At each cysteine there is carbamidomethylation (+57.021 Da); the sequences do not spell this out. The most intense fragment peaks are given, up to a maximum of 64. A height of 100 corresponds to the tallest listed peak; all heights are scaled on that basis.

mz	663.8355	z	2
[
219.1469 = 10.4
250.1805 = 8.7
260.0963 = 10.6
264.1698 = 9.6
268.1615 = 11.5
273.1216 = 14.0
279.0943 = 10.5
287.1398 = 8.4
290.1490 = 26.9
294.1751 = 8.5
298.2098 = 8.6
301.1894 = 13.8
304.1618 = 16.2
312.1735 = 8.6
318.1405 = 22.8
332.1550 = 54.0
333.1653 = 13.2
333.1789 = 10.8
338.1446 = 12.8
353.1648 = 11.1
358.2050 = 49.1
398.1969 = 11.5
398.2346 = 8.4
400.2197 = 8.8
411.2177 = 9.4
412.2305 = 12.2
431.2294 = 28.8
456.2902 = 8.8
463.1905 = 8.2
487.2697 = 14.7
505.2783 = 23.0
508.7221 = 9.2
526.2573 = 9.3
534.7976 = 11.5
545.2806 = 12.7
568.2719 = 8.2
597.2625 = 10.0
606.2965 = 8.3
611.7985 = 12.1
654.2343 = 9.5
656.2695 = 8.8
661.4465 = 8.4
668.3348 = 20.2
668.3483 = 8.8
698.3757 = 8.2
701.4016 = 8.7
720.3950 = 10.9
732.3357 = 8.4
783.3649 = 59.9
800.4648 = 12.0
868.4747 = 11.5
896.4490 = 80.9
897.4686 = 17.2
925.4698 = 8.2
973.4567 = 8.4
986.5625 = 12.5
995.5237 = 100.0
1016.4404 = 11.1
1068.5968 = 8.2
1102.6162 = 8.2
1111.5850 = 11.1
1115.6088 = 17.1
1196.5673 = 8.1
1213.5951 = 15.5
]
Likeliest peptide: IW(diox)VLDYFGGPK (very likely, 90%)
Molecular formula: C65H91N13O17
Calculated monoisotopic mass: 1325.6656 Da
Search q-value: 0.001
Residues whose order the peaks leave open: G9-K11
Fragment matches: 301.1894 -> y3; 304.1618 -> a2; 332.1550 -> b2; 358.2050 -> y4; 431.2294 -> b3; 505.2783 -> y5; 668.3348 -> y6; 783.3649 -> y7; 896.4490 -> y8; 995.5237 -> y9; 1196.5673 -> y10-NH3; 1213.5951 -> y10

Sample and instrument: Taxon: Mus musculus. The sample: material: spleen macrophages; health: beta-thalassemia; genotype: Hbbth3/+ (heterozygous beta1/beta2 globin deletion). Peptides were generated by digestion with trypsin. The spectra were recorded on timsTOF Pro 2.